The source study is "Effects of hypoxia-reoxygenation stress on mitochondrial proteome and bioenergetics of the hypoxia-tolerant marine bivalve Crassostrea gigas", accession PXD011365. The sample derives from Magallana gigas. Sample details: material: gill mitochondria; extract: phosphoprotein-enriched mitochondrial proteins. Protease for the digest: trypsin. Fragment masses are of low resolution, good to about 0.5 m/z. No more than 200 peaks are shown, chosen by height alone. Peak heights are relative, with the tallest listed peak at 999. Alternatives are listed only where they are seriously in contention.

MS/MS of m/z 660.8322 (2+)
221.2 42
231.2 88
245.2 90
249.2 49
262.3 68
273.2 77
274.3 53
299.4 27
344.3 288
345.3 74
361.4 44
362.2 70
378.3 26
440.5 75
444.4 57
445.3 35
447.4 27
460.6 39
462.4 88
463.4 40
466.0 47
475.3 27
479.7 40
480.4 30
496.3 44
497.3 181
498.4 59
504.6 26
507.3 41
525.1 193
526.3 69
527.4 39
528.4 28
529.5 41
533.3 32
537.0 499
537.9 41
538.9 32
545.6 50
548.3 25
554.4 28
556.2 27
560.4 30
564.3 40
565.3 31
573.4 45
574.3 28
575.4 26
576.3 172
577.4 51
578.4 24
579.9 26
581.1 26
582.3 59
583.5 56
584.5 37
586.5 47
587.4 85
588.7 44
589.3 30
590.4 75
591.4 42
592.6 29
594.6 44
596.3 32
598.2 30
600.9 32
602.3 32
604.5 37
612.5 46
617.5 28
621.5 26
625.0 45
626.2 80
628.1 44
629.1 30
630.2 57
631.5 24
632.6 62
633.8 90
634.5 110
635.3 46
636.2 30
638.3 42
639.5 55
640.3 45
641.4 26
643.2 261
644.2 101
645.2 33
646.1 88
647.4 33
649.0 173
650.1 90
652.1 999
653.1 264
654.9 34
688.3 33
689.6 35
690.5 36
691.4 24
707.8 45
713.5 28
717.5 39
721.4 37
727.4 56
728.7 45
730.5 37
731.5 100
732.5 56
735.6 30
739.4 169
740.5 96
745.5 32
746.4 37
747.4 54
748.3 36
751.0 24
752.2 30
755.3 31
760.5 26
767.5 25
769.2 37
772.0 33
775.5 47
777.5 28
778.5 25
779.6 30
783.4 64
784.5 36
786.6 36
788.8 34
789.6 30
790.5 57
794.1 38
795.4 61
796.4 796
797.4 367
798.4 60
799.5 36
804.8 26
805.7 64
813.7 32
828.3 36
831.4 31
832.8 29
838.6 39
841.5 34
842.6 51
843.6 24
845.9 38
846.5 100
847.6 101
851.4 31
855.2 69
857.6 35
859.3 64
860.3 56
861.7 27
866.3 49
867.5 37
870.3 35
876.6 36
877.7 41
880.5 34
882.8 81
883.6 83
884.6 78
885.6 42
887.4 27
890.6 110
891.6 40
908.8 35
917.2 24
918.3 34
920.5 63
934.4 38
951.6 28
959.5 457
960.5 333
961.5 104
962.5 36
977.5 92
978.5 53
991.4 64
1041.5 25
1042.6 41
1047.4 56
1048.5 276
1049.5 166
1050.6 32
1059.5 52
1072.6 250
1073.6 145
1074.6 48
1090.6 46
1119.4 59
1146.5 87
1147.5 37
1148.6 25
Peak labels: 262.3 y2 +SR | 462.4 y4 +TV | 576.3 y5 +N | 739.4 y6 +Y | 796.4 y7 +G | 959.5 y8 +Y | 1072.6 y9 +L | 537.0 y9²⁺ | 587.4 y10²⁺ +T | 249.2 b2 +FT | 362.2 b3 +L | 525.1 b4 +Y | 582.3 b5 +G | 1059.5 b9 | 1146.5 b10 +S | 245.2 y2-NH3 | 721.4 y6-H2O | 231.2 b2-H2O | 507.3 b4-H2O | 564.3 b5-H2O | 727.4 b6-H2O | 841.5 b7-H2O | 497.3 a4 | 344.3 b3-H2O or y3-NH3 | 652.1 precursor-H2O²⁺ | 526.3 b4 isotope | 577.4 y5 isotope | 740.5 y6 isotope | 797.4 y7 isotope | 1073.6 y9 isotope | 1147.5 b10 isotope
Likeliest peptide: FTLYGYNTVSR
Certainty: high
Modifications: none
Formula: C61H89N15O18
Theoretical neutral mass: 1319.6510 Da
Explained intensity: 40%
Cleavages seen: 9 of 10
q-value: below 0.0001
Stretches of unproven order: T8-V9